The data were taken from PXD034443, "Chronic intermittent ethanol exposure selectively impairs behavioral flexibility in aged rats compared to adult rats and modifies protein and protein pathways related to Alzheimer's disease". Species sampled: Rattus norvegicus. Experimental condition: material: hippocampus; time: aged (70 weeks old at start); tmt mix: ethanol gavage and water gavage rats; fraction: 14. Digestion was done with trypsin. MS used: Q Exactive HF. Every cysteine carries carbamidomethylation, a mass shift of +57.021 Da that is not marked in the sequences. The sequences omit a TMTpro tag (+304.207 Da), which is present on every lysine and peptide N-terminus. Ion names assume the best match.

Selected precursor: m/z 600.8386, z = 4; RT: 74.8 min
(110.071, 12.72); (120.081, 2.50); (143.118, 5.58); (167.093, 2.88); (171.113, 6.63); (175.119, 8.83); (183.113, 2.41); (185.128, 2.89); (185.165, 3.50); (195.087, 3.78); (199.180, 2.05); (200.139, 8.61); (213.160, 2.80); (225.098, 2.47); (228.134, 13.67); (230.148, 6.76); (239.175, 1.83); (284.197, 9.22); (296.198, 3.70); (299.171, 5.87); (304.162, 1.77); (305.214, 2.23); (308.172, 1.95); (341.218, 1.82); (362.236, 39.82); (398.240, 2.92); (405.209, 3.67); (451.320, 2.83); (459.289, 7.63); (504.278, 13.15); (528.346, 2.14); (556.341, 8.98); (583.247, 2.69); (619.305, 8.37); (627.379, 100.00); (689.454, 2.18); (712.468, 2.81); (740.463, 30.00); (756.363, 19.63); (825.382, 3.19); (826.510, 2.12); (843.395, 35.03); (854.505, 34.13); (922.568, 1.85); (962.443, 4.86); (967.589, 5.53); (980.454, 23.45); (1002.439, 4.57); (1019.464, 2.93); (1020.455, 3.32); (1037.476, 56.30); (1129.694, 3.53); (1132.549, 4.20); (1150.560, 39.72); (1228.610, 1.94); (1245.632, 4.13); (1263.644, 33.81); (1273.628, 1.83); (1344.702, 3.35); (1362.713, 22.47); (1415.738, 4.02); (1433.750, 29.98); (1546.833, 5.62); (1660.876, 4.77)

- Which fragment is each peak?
  175.119 = y1 +R; 304.162 = y2 +E; 405.209 = y3 +T; 504.278 = y4 +V; 619.305 = y5 +D; 756.363 = y6 +H; 843.395 = y7 +S; 980.454 = y8 +H; 1037.476 = y9 +G; 1150.560 = y10 +L; 1263.644 = y11 +L; 1362.713 = y12 +V; 1433.750 = y13 +A; 1546.833 = y14 +I; 1660.876 = y15 +N; 362.236 = b1 +G; 459.289 = b2 +P; 556.341 = b3 +P; 627.379 = b4 +A; 740.463 = b5 +L; 854.505 = b6 +N; 967.589 = b7 +I; 825.382 = y7-H2O; 962.443 = y8-H2O; 1019.464 = y9-H2O; 1020.455 = y9-NH3; 1132.549 = y10-H2O; 1245.632 = y11-H2O; 1344.702 = y12-H2O; 1415.738 = y13-H2O; 528.346 = a3; 712.468 = a5; 826.510 = a6; 143.118 = int. AV-CO; 167.093 = int. GH-CO; 171.113 = int. AV; 185.128 = int. AL; 185.165 = int. VL-CO; 195.087 = int. GH; 200.139 = int. LN-CO; 213.160 = int. VL; 225.098 = int. HS; 228.134 = int. LN; 284.197 = int. IAV; 299.171 = int. ALN; 308.172 = int. LGH; 341.218 = int. LNI; 398.240 = int. NIAV; 110.071 = immonium H; 305.214 = whole tag

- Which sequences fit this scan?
  GPPALNIAVLLGHSHDVTER - firm, 99%

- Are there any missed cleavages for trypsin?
  No missed sites.

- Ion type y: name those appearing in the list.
  y1, y2, y3, y4, y5, y6, y7, y8, y9, y10, y11, y12, y13, y14 and y15.